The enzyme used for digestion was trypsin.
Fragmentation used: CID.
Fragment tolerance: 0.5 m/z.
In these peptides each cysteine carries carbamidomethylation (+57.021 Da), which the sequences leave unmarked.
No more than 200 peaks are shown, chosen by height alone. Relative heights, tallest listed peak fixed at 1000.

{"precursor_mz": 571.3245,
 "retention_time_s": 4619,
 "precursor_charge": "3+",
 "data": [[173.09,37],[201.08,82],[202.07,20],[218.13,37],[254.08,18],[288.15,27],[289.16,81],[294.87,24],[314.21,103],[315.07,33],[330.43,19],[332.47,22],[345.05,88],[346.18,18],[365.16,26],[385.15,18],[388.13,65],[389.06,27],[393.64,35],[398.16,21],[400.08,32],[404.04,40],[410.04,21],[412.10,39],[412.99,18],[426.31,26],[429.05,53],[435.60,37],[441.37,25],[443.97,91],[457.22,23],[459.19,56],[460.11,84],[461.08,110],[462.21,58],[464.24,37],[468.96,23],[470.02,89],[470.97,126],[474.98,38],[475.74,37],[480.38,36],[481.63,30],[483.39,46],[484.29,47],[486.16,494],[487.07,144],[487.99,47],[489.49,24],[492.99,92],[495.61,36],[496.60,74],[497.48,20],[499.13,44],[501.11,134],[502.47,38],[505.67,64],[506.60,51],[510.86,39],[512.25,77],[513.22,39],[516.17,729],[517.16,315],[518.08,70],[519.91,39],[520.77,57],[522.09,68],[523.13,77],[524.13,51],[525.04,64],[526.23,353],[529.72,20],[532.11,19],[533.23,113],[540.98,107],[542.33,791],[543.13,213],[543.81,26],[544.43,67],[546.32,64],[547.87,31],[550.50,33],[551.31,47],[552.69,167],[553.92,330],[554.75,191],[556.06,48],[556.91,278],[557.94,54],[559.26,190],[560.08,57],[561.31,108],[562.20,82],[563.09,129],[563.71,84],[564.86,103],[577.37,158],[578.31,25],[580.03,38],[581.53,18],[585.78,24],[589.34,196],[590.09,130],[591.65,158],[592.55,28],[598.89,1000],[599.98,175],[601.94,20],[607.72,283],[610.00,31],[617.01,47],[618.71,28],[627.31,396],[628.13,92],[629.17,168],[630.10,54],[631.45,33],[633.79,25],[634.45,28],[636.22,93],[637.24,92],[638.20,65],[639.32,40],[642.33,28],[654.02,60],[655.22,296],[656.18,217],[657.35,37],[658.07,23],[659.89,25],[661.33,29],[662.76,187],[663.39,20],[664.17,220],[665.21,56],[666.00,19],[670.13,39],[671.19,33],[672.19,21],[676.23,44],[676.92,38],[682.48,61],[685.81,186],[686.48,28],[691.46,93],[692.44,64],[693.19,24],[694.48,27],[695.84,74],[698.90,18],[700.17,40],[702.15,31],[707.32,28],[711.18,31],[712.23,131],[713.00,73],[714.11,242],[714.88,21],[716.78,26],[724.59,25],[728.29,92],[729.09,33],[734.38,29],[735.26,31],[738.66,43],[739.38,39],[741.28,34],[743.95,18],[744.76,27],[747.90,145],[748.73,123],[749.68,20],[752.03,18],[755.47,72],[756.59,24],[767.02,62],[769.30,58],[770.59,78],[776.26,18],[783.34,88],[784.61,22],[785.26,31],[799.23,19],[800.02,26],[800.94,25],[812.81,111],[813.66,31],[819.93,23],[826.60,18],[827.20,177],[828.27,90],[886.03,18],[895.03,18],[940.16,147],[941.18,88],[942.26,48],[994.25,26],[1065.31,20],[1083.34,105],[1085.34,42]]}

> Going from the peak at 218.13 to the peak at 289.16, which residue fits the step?
Delta = 71.03; match: alanine (A) (residue mass 71.04).

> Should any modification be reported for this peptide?
The answer is no.

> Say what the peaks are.
218.13 is y2 +AK, 289.16 is y3 +A, 388.13 is y4 +V, 459.19 is y5 +A, 516.17 is y6 +G, 629.17 is y7 +L, 728.29 is y8 +V, 577.37 is y13++, 460.11 is b4, 559.26 is b5 +V, 785.26 is b7 +LL, 492.99 is b10++ +GAA, 1083.34 is b11 +V, 542.33 is b11++, 598.89 is b12++ +L, 662.76 is b14++ +GA, 712.23 is b15++ +V, 747.90 is b16++ +A, 201.08 is y2-NH3, 655.22 is b6-NH3, 345.05 is a3, 627.31 is b13++ or y14++, 517.16 is y6 M+1, 560.08 is b5 M+1, 630.10 is y7 M+1, 729.09 is y8 M+1

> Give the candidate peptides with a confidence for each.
{"ENESVLLGAAVLGAVAAK": 0.99}